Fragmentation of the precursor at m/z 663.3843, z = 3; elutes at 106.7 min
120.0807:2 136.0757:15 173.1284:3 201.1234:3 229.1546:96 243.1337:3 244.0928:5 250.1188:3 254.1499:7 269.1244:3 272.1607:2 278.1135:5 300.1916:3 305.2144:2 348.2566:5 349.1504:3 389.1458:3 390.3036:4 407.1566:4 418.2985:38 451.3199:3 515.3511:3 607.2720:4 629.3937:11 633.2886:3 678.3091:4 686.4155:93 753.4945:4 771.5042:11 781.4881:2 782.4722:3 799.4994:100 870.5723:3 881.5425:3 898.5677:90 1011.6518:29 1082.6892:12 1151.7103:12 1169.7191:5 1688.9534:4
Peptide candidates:
#1 [TMTpro]-LPNGLVIASLENYAPL: confident, 99%
PTMs: a TMTpro tag on the N-terminus
Formula: C86[13C]7H151N19[15N]2O26
Precursor error: -0.2 ppm
Source protein: Cytochrome b-c1 complex subunit 2, mitochondrial (Uqcrc2, P32551)
Protein's organism: Rattus norvegicus
Neutral mass: 1987.131 Da
Assignments: 229.1546 y2 +PL | 300.1916 y3 +A | 418.2985 b1 +[TMTpro]-L | 515.3511 b2 +P | 629.3937 b3 +N | 686.4155 b4 +G | 799.4994 b5 +L | 898.5677 b6 +V | 1011.6518 b7 +I | 1082.6892 b8 +A | 1169.7191 b9 +S | 1688.9534 b13 | 781.4881 b5-H2O | 782.4722 b5-NH3 | 881.5425 b6-NH3 | 1151.7103 b9-H2O | 390.3036 a1 | 771.5042 a5 | 870.5723 a6 | 173.1284 int. SL-CO | 201.1234 int. SL | 243.1337 int. LE | 244.0928 int. EN | 250.1188 int. NY-CO | 254.1499 int. IAS-H2O | 269.1244 int. PNG | 272.1607 int. IAS | 278.1135 int. NY | 349.1504 int. NYA | 389.1458 int. ENY-H2O | 407.1566 int. ENY | 136.0757 imm Y | 305.2144 whole tag

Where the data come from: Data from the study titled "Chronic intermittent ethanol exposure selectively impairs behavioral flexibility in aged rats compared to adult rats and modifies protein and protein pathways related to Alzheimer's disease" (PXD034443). The sample derives from Rattus norvegicus. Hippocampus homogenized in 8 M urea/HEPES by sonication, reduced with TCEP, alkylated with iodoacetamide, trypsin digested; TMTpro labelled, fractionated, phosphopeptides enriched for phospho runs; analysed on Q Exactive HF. Recorded for this sample: material: hippocampus; time: aged (70 weeks old at start); tmt mix: ethanol gavage and water gavage rats; fraction: 12. Digested with trypsin. Instrument of acquisition: Q Exactive HF.